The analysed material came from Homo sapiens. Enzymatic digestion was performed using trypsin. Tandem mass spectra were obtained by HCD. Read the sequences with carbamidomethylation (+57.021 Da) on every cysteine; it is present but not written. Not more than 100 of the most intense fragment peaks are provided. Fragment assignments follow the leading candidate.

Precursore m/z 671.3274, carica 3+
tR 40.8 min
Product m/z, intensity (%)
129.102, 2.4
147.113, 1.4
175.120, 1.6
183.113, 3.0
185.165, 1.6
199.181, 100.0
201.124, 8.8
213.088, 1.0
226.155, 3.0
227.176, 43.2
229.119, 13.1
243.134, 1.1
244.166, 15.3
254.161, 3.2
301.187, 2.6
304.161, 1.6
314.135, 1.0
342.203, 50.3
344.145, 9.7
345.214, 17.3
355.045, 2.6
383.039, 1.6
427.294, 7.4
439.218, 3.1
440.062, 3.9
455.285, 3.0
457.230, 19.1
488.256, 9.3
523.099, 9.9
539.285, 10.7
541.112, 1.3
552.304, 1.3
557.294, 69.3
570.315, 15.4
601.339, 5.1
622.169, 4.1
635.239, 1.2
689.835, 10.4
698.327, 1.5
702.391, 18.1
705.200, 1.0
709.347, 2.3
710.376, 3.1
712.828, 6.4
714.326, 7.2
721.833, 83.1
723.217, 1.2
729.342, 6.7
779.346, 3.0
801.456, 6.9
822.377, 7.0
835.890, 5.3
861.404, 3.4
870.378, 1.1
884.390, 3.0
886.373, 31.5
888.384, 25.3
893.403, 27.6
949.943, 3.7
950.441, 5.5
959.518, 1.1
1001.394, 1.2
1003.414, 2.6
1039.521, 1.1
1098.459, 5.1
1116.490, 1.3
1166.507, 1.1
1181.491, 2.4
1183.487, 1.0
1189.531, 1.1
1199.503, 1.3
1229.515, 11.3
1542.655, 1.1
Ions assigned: {"129.102": "y1-H2O", "147.113": "y1", "199.181": "a2", "201.124": "int LD-CO", "213.088": "int DP", "226.155": "y2-H2O", "227.176": "b2", "229.119": "int LD", "244.166": "y2", "254.161": "int PR", "314.135": "int PDT", "342.203": "b3", "344.145": "int DLD", "345.214": "y3", "427.294": "a4", "455.285": "b4", "457.230": "int LDLD", "539.285": "y5-H2O", "552.304": "b5-H2O", "557.294": "y5", "570.315": "b5", "689.835": "y13-CH4SO 2+", "712.828": "y13-H2O 2+", "714.326": "int PRPTM(+15.99)D", "721.833": "y13 2+", "729.342": "y7", "779.346": "y14 2+", "835.890": "y15 2+", "861.404": "y16-CH4SO 2+", "884.390": "y16-H2O 2+", "893.403": "y16 2+", "949.943": "y17 2+", "950.441": "y17 2+ 13C"}
Leading candidate: LLDLDPRPTM(+15.99)DGDPDTPK [99%]
Mods: oxidation on M10 | Monoisotopic mass: 2010.9568 Da | Precursor error: +1.8 ppm | Cleavages seen: 10 of 17 | Protein match: Cathelicidin antimicrobial peptide (CAMP, P49913) | Residues: 58-75 | Measured neutral mass: 2010.960 Da | Stretches of unproven order: P6-D11, G12-D13, P14-D15